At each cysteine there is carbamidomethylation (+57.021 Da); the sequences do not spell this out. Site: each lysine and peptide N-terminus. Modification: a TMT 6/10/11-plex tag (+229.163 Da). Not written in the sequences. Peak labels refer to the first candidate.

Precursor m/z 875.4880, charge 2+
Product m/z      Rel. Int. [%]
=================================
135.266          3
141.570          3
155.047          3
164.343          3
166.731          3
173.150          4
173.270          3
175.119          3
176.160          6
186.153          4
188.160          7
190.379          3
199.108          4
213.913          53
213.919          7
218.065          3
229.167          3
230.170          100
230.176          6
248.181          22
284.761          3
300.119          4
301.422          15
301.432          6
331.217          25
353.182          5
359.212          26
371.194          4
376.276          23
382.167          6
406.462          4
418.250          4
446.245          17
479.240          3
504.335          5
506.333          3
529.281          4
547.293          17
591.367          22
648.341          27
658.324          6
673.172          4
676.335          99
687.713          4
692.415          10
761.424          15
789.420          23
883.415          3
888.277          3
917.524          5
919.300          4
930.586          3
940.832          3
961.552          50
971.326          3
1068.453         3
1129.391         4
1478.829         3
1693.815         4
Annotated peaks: int. PT = 199.108, tag ion = 230.170, a1 = 331.217, b1 = 359.212, int. PTAT = 371.194, y1 = 376.276, a2 = 418.250, b2 = 446.245, y2 = 504.335, b3-H2O = 529.281, b3 = 547.293, y3 = 591.367, a4 = 648.341, b4-H2O = 658.324, b4 = 676.335, y4 = 692.415, a5 = 761.424, b5 = 789.420, y7 = 961.552
Proposed sequence: ESTEIPTATSQK (near certain)
Modified residues: only the fixed ones | Formula: C69[13C]8H130N16[15N]2O27 | Calculated mass: 1748.9562 Da | Error: +3.0 ppm | Explained intensity: 68% | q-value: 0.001 | Source protein: Ral GTPase activating protein, alpha subunit 1 (Ralgapa1, A0A2I3BRX9) | Residues: 1179-1190 | Protein's organism: Mus musculus | Stretches of unproven order: P6-A8

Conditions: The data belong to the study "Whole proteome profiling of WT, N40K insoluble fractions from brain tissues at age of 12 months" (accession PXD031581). Origin (species): Mus musculus. The sample: run type: fraction series; material: hippocampus; time: 12 months of age; extract: RIPA-insoluble fraction (8 M urea, 2% SDS); tmt mix: wild type and N40K transgenic; fraction: 28. The digest was prepared with trypsin. Note that the data were acquired on Q Exactive HF with HCD fragmentation.